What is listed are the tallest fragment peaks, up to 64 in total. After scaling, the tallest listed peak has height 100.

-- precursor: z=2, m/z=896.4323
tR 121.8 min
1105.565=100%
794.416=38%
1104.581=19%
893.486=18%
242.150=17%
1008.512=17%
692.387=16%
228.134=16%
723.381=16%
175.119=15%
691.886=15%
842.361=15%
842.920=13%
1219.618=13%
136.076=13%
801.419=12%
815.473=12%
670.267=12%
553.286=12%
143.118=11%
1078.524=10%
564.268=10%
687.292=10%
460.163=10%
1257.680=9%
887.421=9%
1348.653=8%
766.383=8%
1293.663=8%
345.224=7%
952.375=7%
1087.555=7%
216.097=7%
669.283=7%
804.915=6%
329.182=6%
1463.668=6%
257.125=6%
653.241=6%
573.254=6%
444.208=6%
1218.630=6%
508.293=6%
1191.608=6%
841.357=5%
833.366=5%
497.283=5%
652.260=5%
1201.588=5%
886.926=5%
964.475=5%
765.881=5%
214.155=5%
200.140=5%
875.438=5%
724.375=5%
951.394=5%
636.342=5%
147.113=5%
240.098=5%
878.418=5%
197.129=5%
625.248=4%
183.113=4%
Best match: LNTDENPN(deam)VASQYGIR (near certain)
Mods: deamidation on N8; Elemental formula: C75H118N22O29; Precursor mass error: +3.6 ppm; Intensity explained: 55%; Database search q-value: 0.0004; Precursor neutral mass: 1790.850 Da
Assigned peaks:
m/z 136.08: immonium Y
m/z 175.12: y1
m/z 200.14: a2
m/z 216.10: int(NT)
m/z 228.13: b2
m/z 329.18: b3
m/z 345.22: y3
m/z 444.21: b4
m/z 508.29: y4
m/z 553.29: y10++
m/z 573.25: b5
m/z 636.34: y5
m/z 669.28: b6-H2O
m/z 670.27: b6-NH3
m/z 687.29: b6
m/z 723.38: y6
m/z 794.42: y7
m/z 887.42: p-H2O++
m/z 893.49: y8
m/z 1008.51: y9
m/z 1087.56: y10-H2O
m/z 1105.57: y10
m/z 1201.59: y11-H2O
m/z 1219.62: y11
m/z 1348.65: y12
m/z 1463.67: y13

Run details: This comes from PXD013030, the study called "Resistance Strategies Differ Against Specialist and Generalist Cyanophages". Recorded for this sample: organism: Synechococcus; treatment: cyanophage infection. The digesting enzyme was trypsin. Instrument: Q Exactive (fragmentation by HCD).